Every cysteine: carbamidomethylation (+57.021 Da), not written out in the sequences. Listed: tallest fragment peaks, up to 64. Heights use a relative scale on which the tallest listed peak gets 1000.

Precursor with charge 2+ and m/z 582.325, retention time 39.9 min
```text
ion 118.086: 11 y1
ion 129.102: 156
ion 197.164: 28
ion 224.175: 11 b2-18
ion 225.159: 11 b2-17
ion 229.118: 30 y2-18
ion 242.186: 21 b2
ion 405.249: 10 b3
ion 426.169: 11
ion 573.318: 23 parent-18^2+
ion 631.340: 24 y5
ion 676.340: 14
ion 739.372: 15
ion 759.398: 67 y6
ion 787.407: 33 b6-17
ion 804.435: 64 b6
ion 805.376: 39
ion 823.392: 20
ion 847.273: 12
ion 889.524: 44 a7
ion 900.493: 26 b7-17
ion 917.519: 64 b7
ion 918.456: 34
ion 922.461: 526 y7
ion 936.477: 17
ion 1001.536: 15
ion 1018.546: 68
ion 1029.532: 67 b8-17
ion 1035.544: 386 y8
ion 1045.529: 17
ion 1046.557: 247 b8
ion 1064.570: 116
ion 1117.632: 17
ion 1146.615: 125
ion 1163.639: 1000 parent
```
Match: KLYQRDLEV, 99%
Molecular formula: C52H86N14O16
Explained intensity: 79%
Source protein: RAD51-associated protein 1 (RAD51AP1, Q96B01)
Location: 93-101
Residues whose order the peaks leave open: R5-D6

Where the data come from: Sample details: organism: Homo sapiens infected with Mycobacterium bovis BCG; strain: THP-1; material: macrophage-like cells (PMA-differentiated); treatment: infection with BCG-GFP; extract: HLA class I-bound peptides (W6/32 immunoprecipitation); fraction: pooled odd HPLC fractions. The peptides were not produced by a protease digestion step. The peptides were measured on Orbitrap Fusion Lumos.